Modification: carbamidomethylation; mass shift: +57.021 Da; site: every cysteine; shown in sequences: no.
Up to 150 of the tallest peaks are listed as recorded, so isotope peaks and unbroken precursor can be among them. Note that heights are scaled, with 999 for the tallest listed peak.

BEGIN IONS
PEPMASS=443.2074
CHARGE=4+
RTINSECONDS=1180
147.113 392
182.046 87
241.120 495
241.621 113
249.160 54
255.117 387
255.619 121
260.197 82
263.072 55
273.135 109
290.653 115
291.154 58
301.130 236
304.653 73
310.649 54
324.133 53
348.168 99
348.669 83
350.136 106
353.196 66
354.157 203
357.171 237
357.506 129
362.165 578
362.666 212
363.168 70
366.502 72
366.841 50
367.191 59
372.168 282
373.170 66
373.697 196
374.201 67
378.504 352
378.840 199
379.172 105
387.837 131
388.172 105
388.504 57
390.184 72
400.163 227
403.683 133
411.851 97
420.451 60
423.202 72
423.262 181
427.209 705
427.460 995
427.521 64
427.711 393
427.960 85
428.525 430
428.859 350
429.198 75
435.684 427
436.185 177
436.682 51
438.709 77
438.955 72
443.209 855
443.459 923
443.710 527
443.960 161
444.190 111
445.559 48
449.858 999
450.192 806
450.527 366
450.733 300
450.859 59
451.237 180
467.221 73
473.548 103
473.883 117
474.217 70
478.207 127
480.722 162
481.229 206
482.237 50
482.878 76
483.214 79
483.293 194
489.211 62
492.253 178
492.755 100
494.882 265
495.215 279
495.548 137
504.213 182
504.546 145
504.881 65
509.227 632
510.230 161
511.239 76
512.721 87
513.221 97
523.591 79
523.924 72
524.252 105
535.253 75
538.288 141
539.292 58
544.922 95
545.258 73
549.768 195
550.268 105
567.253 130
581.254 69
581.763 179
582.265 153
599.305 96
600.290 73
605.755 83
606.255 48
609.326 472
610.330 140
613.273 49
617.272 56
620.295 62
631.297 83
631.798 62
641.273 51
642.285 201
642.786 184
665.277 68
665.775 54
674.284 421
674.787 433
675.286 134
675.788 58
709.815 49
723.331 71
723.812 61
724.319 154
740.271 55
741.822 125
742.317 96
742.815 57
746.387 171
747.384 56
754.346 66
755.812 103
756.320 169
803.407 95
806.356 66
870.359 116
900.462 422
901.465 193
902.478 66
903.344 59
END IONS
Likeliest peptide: HYAHVDM(+15.99)PGHADYIK (secure, 99%)
Modifications: oxidation on M7; Mass error: +0.8 ppm; Intensity explained: 70%; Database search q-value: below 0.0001; Source protein: Elongation factor Tu (tuf, A0A0D8FWX0); Position in protein: 77-91; Observed mass: 1768.800 Da
Assigned peaks:
147.113  y1
255.117  b4^2+
255.619  b4^2+ isotope
260.197  y2
263.072  internal DM(+15.99)
273.135  a2
301.130  b2
304.653  b5^2+
324.133  internal HAD
350.136  internal ADY
354.157  b3-H2O
362.165  b6^2+
362.666  b6^2+ isotope
363.168  b6^2+ 2nd isotope
372.168  b3
373.170  b3 isotope
373.697  y6^2+
374.201  y6^2+ isotope
387.837  b10^3+
388.172  b10^3+ isotope
388.504  b10^3+ 2nd isotope
423.202  internal AHVD
423.262  y3
427.209  prec-CH4SO^4+
427.460  prec-CH4SO^4+ isotope
427.711  prec-CH4SO^4+ 2nd isotope
427.960  prec-CH4SO^4+ 3rd isotope
435.684  b7^2+
436.185  b7^2+ isotope
438.709  prec-H2O^4+
438.955  prec-NH3^4+
443.209  prec^4+
443.459  prec^4+ isotope
443.710  prec^4+ 2nd isotope
443.960  prec^4+ 3rd isotope
449.858  b12^3+
450.192  b12^3+ isotope
450.527  b12^3+ 2nd isotope
450.733  y8^2+
450.859  b12^3+ 3rd isotope
451.237  y8^2+ isotope
478.207  internal PGHAD
481.229  a4
482.237  a4 isotope
492.253  y9-CH4SO^2+
492.755  y9-CH4SO^2+ isotope
504.213  b13^3+
504.546  b13^3+ isotope
504.881  b13^3+ 2nd isotope
509.227  b4
510.230  b4 isotope
512.721  b9^2+
513.221  b9^2+ isotope
524.252  y9^2+
538.288  y4
539.292  y4 isotope
544.922  y14^3+
545.258  y14^3+ isotope
549.768  y10-CH4SO^2+
550.268  y10-CH4SO^2+ isotope
581.254  b10^2+
581.763  y10^2+
582.265  y10^2+ isotope
599.305  y11-CH4SO^2+
609.326  y5
610.330  y5 isotope
631.297  y11^2+
631.798  y11^2+ isotope
641.273  internal PGHADY
665.277  b12-H2O^2+
665.775  b12-H2O^2+ isotope
674.284  b12^2+
674.787  b12^2+ isotope
675.286  b12^2+ 2nd isotope
675.788  b12^2+ 3rd isotope
746.387  y6
747.384  y6 isotope
755.812  b13^2+
756.320  b13^2+ isotope
803.407  y7
806.356  b7-CH4SO
870.359  b7
900.462  y8
901.465  y8 isotope

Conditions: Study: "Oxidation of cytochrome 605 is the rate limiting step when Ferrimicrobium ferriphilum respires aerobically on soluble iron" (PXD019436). The sample analysed here came from Ferrimicrobium acidiphilum DSM 19497. The protein sample was treated with trypsin for digestion. Instrument: Orbitrap Fusion, HCD.